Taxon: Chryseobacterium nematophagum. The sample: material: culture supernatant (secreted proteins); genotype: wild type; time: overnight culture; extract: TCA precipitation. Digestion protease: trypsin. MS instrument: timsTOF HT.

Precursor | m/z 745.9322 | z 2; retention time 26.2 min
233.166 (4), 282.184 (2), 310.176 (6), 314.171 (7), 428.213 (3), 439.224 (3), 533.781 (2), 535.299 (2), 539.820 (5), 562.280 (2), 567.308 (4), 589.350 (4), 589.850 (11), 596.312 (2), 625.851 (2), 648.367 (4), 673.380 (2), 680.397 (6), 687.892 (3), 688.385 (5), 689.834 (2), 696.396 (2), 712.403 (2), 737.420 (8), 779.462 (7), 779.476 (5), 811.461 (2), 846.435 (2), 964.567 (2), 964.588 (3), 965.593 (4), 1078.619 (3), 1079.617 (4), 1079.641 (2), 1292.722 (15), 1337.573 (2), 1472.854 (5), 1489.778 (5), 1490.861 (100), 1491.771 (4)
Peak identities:
310.176	y2
314.171	b3
428.213	internal VDVN
439.224	y3
539.820	y9^2
567.308	y4
589.350	y10^2
680.397	y5
687.892	y12-NH3^2
696.396	y12^2
712.403	b7
737.420	parent-NH3^2
779.462	y6
811.461	b8
964.588	y8
965.593	y8 isotope
1078.619	y9
1292.722	y11
1490.861	parent
Best candidate: VVDVNGKVLKEYK, probability 0.99
Molecular formula: C68H115N17O20
Calculated monoisotopic mass: 1489.8504 Da
Mass error: -0.4 ppm
Matched intensity: 72%
Observed mass: 1489.850 Da
Residues the ladder does not order: G6-K7, Y12-K13